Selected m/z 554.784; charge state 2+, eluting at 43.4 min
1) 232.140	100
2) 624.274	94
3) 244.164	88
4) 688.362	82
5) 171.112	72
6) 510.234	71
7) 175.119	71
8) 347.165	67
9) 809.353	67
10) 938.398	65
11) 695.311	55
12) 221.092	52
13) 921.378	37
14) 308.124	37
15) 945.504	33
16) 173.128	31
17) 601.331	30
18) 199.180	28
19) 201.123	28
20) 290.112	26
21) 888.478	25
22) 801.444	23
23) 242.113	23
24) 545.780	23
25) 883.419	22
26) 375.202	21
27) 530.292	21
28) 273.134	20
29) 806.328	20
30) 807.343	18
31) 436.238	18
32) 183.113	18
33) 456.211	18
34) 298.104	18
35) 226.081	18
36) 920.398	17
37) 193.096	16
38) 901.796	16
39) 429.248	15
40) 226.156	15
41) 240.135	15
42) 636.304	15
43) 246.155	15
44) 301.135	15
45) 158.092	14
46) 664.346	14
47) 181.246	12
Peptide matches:
  YGSLSATGQPK, secure
Modified residues: none
Theoretical neutral mass: 1107.5560 Da
Matched intensity: 30%
Bonds covered: 8 of 10
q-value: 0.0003
Species: Aquifex aeolicus
Measured neutral mass: 1107.553 Da
Termini: one end was not made by the enzyme
Marked peaks: y(2) at 244.164; y(4) at 429.248; y(5) at 530.292; y(6) at 601.331; y(7) at 688.362; y(8) at 801.444; y(9) at 888.478; y(10) at 945.504; b(2) at 221.092; b(3) at 308.124; y(2)-H2O at 226.156; b(3)-H2O at 290.112; a(2) at 193.096; precursor-H2O(2+) at 545.780

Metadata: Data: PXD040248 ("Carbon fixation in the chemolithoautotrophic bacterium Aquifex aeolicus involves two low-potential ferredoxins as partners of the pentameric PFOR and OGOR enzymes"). The sample was obtained from Aquifex aeolicus. The sample: strain: VF5; material: cells; medium: SME mineral medium with thiosulfate under H2/CO2; time: late exponential phase; extract: total protein extract (5% SDS), S-Trap digestion. The proteins were cleaved with trypsin. Setup: Q Exactive, HCD.